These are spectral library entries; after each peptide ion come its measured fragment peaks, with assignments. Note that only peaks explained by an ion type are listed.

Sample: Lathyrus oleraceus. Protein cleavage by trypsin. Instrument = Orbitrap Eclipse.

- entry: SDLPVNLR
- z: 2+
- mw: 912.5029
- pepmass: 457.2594
86.096 = 390 imm. L/I
169.134 = 62 int(PV-CO)
175.072 = 77 a2
175.119 = 74 y1
197.129 = 29 int(PV)
200.140 = 14 int(NL-CO)
203.066 = 127 b2
228.135 = 11 int(NL)
288.204 = 19 y2
299.688 = 311 y5++
311.172 = 43 int(PVN)
316.152 = 17 b3
356.229 = 21 y6++
385.220 = 36 y3-NH3
402.247 = 124 y3
424.257 = 18 int(LPVN)
501.315 = 183 y4
581.341 = 46 y5-NH3
598.368 = 999 y5
711.452 = 81 y6
Probability correct: 99%

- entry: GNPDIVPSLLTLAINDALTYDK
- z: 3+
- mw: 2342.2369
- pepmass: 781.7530
129.101 = 82 y1-H2O
130.085 = 82 y1-NH3
136.075 = 67 imm. Y
147.112 = 121 y1
155.044 = 131 b2-NH3
167.081 = 54 int(PS-H2O)
172.071 = 155 b2
185.091 = 109 int(PS)
187.143 = 159 int(LT-CO)
197.127 = 91 int(VP)
213.086 = 497 int(PD)
215.138 = 126 int(LT)
230.076 = 61 int(ND)
262.139 = 266 y2
280.165 = 194 int(PSL-H2O)
286.176 = 95 int(TLA)
298.175 = 240 int(PSL)
301.114 = 111 int(NDA)
310.212 = 90 int(IVP)
326.170 = 453 int(PDI)
367.124 = 154 b4-NH3
384.150 = 140 b4
397.245 = 166 int(IVPS)
411.259 = 199 int(PSLL)
414.197 = 143 int(AIND)
425.240 = 285 int(PDIV)
480.209 = 259 b5-NH3
497.236 = 361 b5
512.308 = 118 int(PSLLT)
526.251 = 582 y4
568.309 = 66 a6
579.277 = 241 b6-NH3
596.305 = 228 b6
609.327 = 86 int(PDIVPS)
610.318 = 70 y11-NH3++
625.392 = 82 int(PSLLTL)
639.336 = 266 y5
710.372 = 326 y6
825.400 = 346 y7
865.475 = 73 y16-H2O++
875.470 = 70 b9-H2O
893.473 = 123 b9
922.414 = 78 y8-NH3
939.443 = 991 y8
1035.504 = 72 y9-NH3
1052.527 = 925 y9
1089.589 = 54 b11-H2O
1106.542 = 80 y10-NH3
1123.564 = 999 y10
1236.649 = 330 y11
1337.694 = 316 y12
1450.769 = 61 y13
Probability correct: 99%

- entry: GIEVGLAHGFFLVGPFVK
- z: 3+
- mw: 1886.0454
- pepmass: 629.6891
110.071 = 71 imm. H
120.080 = 180 imm. F
129.102 = 71 y1-H2O
130.086 = 64 y1-NH3
143.118 = 999 a2
147.113 = 81 y1
171.112 = 187 b2
217.133 = 59 int(PF-CO)
245.130 = 63 int(PF)
246.182 = 76 y2
300.155 = 129 b3
302.150 = 70 int(GPF)
490.301 = 103 y4
547.325 = 369 y5
624.352 = 136 y11++
624.853 = 166 y11++ isotope
646.392 = 191 y6
659.873 = 53 y12++
660.373 = 79 y12++ isotope
744.923 = 155 y14++
745.425 = 234 y14++ isotope
759.473 = 80 y7
794.450 = 134 y15++
794.959 = 178 y15++ isotope
849.975 = 59 y16-H2O++
850.473 = 232 y16-NH3++
858.980 = 167 y16++
906.555 = 65 y8
1110.635 = 214 y10
1111.639 = 232 y10 isotope
1247.688 = 103 y11
Probability correct: 99%

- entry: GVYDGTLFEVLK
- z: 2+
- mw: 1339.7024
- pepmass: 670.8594
120.081 = 70 imm. F
129.102 = 607 a2
136.075 = 999 imm. Y
251.104 = 88 int(YD-CO)
260.197 = 105 y2
279.097 = 133 int(YD)
359.264 = 96 y3
488.304 = 140 y4
635.374 = 170 y5
748.458 = 147 y6
906.533 = 459 y8
1021.556 = 494 y9
1184.612 = 301 y10
Probability correct: 99%

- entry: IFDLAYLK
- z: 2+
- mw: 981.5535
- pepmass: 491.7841
84.080 = 43 imm. K-NH3
86.096 = 999 imm. L/I
120.081 = 539 imm. F
129.102 = 131 y1-H2O
130.086 = 64 y1-NH3
136.075 = 80 imm. Y
147.113 = 127 y1
185.128 = 11 int(LA)
201.123 = 74 int(DL-CO)
207.113 = 36 int(AY-CO)
229.118 = 90 int(DL)
233.165 = 578 a2
235.108 = 50 int(AY)
242.186 = 28 y2-H2O
249.160 = 35 int(YL-CO)
260.197 = 200 y2
261.160 = 73 b2
263.102 = 41 int(FD)
277.155 = 17 int(YL)
300.155 = 320 int(DLA)
348.192 = 96 a3
376.187 = 166 b3
423.260 = 231 y3
447.224 = 106 int(FDLA)
461.273 = 18 a4
463.219 = 189 int(DLAY)
489.271 = 12 b4
494.298 = 165 y4
560.307 = 19 b5
607.382 = 235 y5
695.378 = 12 a6
704.394 = 12 y6-H2O
722.408 = 696 y6
723.372 = 21 b6
869.475 = 541 y7
Probability correct: 99%